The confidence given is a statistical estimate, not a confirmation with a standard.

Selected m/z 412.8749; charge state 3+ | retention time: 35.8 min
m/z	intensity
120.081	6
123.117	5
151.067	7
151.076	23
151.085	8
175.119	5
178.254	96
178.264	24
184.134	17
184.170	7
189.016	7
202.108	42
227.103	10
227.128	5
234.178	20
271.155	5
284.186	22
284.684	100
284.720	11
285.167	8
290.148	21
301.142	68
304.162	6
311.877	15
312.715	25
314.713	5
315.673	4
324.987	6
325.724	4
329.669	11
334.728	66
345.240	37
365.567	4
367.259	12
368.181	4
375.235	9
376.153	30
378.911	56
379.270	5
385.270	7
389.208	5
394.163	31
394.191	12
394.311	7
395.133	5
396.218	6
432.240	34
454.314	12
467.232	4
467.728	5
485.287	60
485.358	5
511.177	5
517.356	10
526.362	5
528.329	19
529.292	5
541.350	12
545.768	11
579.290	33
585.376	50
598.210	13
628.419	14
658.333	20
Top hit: RQFPEFQER
How sure: 90%
Modifications: none
Chemical formula: C55H81N17O16
Error: -1.5 ppm
Protein: Nucleolar protein 4-like (NOL4L, Q96MY1)
Protein positions: 225-233
Protein's organism: Homo sapiens
Observed mass: 1235.603 Da
Marked peaks:
175.119 y1
304.162 y2
579.290 y4
290.148 y4++
285.167 b2
432.240 b3
529.292 b4
658.333 b5
329.669 b5++
467.232 b7++
467.728 y7-H2O++
120.081 imm. F

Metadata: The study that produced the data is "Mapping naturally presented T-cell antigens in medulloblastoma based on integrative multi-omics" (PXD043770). The origin of the sample is Homo sapiens. Undigested sample; no protease applied. Fragmentation was carried out by CID, with Orbitrap Fusion Lumos as the instrument.